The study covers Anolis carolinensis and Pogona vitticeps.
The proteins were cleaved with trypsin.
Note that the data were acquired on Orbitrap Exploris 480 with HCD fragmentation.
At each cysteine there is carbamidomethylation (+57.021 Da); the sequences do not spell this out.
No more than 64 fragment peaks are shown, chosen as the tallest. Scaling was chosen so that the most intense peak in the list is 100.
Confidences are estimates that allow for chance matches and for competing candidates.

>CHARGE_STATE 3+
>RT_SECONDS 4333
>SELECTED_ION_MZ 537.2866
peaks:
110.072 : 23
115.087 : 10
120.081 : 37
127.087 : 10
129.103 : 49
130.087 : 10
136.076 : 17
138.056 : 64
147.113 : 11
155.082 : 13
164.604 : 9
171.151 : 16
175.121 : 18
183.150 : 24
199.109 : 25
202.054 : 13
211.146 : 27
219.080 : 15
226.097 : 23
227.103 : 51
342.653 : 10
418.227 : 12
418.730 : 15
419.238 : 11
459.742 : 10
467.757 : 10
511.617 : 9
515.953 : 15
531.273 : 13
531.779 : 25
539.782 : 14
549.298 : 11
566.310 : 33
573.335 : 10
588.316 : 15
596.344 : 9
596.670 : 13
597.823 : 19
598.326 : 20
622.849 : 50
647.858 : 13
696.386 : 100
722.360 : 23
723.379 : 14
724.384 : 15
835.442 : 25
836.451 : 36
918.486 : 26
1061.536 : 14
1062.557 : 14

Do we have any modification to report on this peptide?
Yes, the peptide carries oxidation on M2.

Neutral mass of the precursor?
Neutral mass: 1608.838 Da; formula: (m/z − 1.00728) × 3.

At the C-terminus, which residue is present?
Arginine [R].

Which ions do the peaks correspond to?
696.386 y12++ | 622.849 y11++ | 120.081 imm F | 566.310 y10++ | 918.486 y8 | 175.121 y1 | 724.384 y6 | 515.953 parent-CH4SO+++ | 219.080 b2 | 155.082 b2-CH4SO | 531.273 parent-H2O+++ | 419.238 y3 | 459.742 y8++

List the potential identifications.
AM(ox)FLGRPPGFTPFR
Match confidence: almost certain, 99%
Close rivals: none

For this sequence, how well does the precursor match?
The theoretical m/z is 537.2818, which gives an error of +9.0 ppm.

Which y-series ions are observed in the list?
y1, y3, y6, y8, y10, y11 and y12.

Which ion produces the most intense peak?
For m/z 696.386, the assignment is y12++: the last 12 residues (FLGRPPGFTPFR), charge 2+.

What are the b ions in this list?
b2.